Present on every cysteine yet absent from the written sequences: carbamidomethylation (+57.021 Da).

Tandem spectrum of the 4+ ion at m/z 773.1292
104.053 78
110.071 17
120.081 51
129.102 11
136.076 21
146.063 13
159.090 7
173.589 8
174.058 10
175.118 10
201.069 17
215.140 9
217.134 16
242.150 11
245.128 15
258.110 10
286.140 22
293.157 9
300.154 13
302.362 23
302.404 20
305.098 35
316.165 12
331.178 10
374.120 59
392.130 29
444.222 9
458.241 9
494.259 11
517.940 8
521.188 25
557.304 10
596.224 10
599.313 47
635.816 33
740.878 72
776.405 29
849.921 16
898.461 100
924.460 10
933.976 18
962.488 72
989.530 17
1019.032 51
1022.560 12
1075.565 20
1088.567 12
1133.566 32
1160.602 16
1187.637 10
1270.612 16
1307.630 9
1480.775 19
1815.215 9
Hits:
* [+42.0106]-MMSFGSADALLGAPFAPLHGGGSLHYSLSR, probability 0.98
Modified residues: acetylation on the N-terminus
Formula: C138H209N37O40S2
Precursor mass error: -0.7 ppm
Explained intensity: 78%
Backbone bonds with an ion: 15 of 29
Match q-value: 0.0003
Taxon: Mus musculus
Marked peaks: 104.053 (imm. M) | 110.071 (imm. H) | 120.081 (imm. F) | 136.076 (imm. Y) | 146.063 (a1) | 174.058 (b1) | 175.118 (y1) | 242.150 (int. LGA) | 245.128 (y2-17) | 258.110 (int. ADA) | 300.154 (int. DAL) | 305.098 (b2) | 316.165 (int. APF) | 374.120 (b3-18) | 392.130 (b3) | 494.259 (y14^3) | 517.940 (y15^3) | 521.188 (b4-18) | 596.224 (b5) | 599.313 (y17^3) | 635.816 (y12^2) | 740.878 (y14^2) | 776.405 (y15^2) | 849.921 (y16^2) | 898.461 (y17^2) | 933.976 (y18^2) | 962.488 (y8) | 1019.032 (y20^2) | 1075.565 (y21^2) | 1133.566 (y11) | 1270.612 (y12) | 1480.775 (y14)

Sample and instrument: Organisms in this study: Mus musculus and Rattus norvegicus. Recorded for this sample: material: brain membrane fraction; treatment: none (input membranes); method: Q Exactive HF-X, HCD top25. Proteins were cut into peptides with trypsin. Fragmented by HCD.